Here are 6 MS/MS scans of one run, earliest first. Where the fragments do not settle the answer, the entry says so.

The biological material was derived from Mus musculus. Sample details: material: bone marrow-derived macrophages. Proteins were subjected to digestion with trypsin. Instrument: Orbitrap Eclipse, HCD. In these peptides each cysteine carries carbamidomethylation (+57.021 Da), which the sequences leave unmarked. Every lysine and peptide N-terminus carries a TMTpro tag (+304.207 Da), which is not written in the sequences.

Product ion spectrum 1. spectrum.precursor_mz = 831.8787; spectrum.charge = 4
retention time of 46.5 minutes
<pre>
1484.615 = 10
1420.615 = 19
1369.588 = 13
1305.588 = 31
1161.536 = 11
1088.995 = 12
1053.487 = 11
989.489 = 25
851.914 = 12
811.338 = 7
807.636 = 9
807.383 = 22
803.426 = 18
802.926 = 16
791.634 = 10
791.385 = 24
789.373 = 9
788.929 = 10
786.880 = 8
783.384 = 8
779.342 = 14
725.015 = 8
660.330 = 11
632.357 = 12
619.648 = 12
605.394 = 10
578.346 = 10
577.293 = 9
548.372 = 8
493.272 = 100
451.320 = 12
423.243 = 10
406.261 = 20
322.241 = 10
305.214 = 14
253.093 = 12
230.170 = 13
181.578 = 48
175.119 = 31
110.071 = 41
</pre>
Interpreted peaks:
110.071	immonium H
175.119	y1
253.093	HD internal
305.214	tag ion
406.261	b1
423.243	b5²⁺
493.272	b7-H3PO4²⁺
577.293	y5
632.357	b3
660.330	y6-CH4SO
779.342	y15-CH4SO²⁺
783.384	b13²⁺
789.373	y7-CH4SO
802.926	b14-H3PO4²⁺
803.426	b14-H3PO4²⁺ M+1
811.338	y15²⁺
851.914	b14²⁺
989.489	y9-CH4SO
1053.487	y9
1161.536	y11-CH4SO
1305.588	y13-CH4SO
1369.588	y13
1420.615	y14-CH4SO
1484.615	y14
Candidates:
- TPEGRAS(+79.97)PALGSGHHDGSGDSLEM(+15.99)SSLDR at M+1 (very likely)
Theoretical neutral mass: 3322.4846 Da | Backbone bonds with an ion: 10 of 28

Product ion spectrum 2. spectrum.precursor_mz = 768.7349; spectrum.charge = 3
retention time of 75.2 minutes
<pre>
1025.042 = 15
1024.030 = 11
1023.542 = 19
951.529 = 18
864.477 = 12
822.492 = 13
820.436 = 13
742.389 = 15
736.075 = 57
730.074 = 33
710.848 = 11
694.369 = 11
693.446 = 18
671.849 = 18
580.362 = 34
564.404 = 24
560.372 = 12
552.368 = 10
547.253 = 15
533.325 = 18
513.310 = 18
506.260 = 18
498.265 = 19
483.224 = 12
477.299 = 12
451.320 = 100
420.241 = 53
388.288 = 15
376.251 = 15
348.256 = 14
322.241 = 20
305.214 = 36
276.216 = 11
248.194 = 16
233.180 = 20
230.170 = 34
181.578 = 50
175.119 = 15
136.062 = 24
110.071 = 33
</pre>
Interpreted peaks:
110.071	immonium H
305.214	tag ion
348.256	a1
376.251	b1
451.320	y1
483.224	b6-H2O²⁺
513.310	b2
547.253	b7-H2O²⁺
580.362	y2
693.446	y3
822.492	y4
951.529	y5
Candidates:
- AHTS(+79.97)TTQLQEELEK at M+1 (long shot)
- AHT(+79.97)STTQLQEELEK at M+1 (long shot)
- AHTST(+79.97)TQLQEELEK at M+1 (long shot)
- AHTSTT(+79.97)QLQEELEK at M+1 (long shot)
Same sequence; the site is what is uncertain.

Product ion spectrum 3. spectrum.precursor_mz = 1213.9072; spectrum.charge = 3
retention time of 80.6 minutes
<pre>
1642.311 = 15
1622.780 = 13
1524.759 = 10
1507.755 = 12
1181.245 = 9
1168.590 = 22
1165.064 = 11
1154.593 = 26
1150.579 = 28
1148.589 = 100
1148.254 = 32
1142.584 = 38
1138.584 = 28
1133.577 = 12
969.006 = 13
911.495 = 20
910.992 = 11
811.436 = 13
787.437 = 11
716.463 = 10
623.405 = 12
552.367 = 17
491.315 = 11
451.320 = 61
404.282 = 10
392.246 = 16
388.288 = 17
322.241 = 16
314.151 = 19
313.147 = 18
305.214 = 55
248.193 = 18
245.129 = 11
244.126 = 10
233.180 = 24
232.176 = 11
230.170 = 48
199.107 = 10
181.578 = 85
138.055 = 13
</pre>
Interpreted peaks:
305.214	tag ion
392.246	b1
451.320	y1
552.367	y2
623.405	y3
1168.590	b8-H3PO4
1524.759	b11-H3PO4
Candidates:
- SRTS(+79.97)SFTDQLDDVT(+79.97)PNRENASTQATK at M+2 (long shot)
- SRTSS(+79.97)FTDQLDDVT(+79.97)PNRENASTQATK at M+2 (long shot)
- SRTS(+79.97)SFTDQLDDVTPNRENAS(+79.97)TQATK at M+2 (long shot)
- SRTSS(+79.97)FTDQLDDVTPNRENAS(+79.97)TQATK at M+2 (long shot)
Same sequence; the site is what is uncertain.

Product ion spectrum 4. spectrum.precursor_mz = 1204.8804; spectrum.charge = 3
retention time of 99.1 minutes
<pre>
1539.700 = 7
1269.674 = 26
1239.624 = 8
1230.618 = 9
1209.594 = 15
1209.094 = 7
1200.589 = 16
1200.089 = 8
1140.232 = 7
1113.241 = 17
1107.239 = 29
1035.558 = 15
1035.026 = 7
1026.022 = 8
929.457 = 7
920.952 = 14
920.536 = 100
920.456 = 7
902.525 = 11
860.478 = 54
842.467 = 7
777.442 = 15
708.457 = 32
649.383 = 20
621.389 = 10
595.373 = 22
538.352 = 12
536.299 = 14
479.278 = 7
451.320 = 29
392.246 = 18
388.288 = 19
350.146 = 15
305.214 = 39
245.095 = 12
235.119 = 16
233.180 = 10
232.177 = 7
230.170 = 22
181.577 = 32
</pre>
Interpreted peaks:
235.119	PH internal
305.214	tag ion
350.146	PHD internal
392.246	b1
451.320	y1
479.278	b2
536.299	b3
538.352	y2
595.373	y3
621.389	a4
649.383	b4
708.457	y4
777.442	b5
860.478	b6-H3PO4
902.525	y6-H2O
920.536	y6
1035.558	y7
1269.674	y9
Candidates:
- SSGLQT(+79.97)PECLS(+79.97)REGS(+79.97)PIPHDPDLGSK (very likely)
Theoretical neutral mass: 3611.6267 Da | Backbone bonds with an ion: 12 of 25

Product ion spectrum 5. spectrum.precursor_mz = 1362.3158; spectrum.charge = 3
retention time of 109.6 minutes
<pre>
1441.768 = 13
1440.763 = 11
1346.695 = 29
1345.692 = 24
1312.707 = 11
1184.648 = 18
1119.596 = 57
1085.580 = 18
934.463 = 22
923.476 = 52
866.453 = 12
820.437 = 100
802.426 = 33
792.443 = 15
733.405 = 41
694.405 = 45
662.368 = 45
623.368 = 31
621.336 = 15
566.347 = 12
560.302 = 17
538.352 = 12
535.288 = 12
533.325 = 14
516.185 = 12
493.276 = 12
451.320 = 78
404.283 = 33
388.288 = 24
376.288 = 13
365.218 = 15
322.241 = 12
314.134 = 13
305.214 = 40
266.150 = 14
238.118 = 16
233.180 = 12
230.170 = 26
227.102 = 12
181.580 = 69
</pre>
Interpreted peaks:
227.102	PE internal
266.150	PPA internal
305.214	tag ion
314.134	PTD internal
365.218	PPAV internal
376.288	a1
404.283	b1
451.320	y1
493.276	PPAVQ internal
533.325	b2
560.302	y9²⁺
566.347	y2
621.336	PPAVQQ internal
623.368	y3
662.368	b3
694.405	y4
733.405	b4
792.443	a5
802.426	b5-H2O
820.437	b5
866.453	y6
923.476	y7
1085.580	b8
1119.596	y9
1184.648	b9
1312.707	b10
1345.692	y11
1346.695	y11 M+1
1440.763	b11
1441.768	b11 M+1
Candidates:
- VEEASPPAVQQPTDPAS(+79.97)PTVATT(+79.97)PEPVGGDAGDK at M+1 (toss-up)
- VEEASPPAVQQPT(+79.97)DPAS(+79.97)PTVATTPEPVGGDAGDK at M+1 (long shot)
- VEEASPPAVQQPTDPAS(+79.97)PT(+79.97)VATTPEPVGGDAGDK at M+1 (long shot)
- VEEASPPAVQQPTDPAS(+79.97)PTVAT(+79.97)TPEPVGGDAGDK at M+1 (long shot)
Same sequence; the site is what is uncertain.

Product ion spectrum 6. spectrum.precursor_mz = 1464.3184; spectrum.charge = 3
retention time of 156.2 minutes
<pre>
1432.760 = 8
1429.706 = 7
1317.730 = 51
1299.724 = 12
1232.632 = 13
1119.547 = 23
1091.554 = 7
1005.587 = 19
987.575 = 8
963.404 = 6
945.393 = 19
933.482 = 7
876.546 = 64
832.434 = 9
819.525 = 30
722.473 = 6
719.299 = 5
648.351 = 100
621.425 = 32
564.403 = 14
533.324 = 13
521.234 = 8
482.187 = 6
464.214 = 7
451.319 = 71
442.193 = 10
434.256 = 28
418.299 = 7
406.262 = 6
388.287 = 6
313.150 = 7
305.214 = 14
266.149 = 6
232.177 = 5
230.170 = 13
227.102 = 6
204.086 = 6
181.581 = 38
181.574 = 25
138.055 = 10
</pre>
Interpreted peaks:
227.102	PE internal
305.214	tag ion
313.150	PSQ internal
406.262	a1
434.256	b1
442.193	PSQE internal
451.319	y1
533.324	b2
564.403	y2
621.425	y3
648.351	b3
722.473	y4
819.525	y5
832.434	b5
876.546	y6
933.482	b6
987.575	y7-H2O
1005.587	y7
1091.554	a8
1119.547	b8
1232.632	b9
1299.724	y10-H2O
1317.730	y10
1429.706	b11-H3PO4
1432.760	y11
Candidates:
- EVDPSTGELQS(+79.97)LQM(+15.99)PES(+79.97)EGPS(+79.97)SLDPSQEGPTGLK (long shot)
- EVDPSTGELQS(+79.97)LQM(+15.99)PESEGPS(+79.97)S(+79.97)LDPSQEGPTGLK (long shot)
- EVDPSTGELQS(+79.97)LQM(+15.99)PES(+79.97)EGPSS(+79.97)LDPSQEGPTGLK (long shot)
- EVDPSTGELQSLQM(+15.99)PES(+79.97)EGPS(+79.97)S(+79.97)LDPSQEGPTGLK (long shot)
Same sequence; the site is what is uncertain.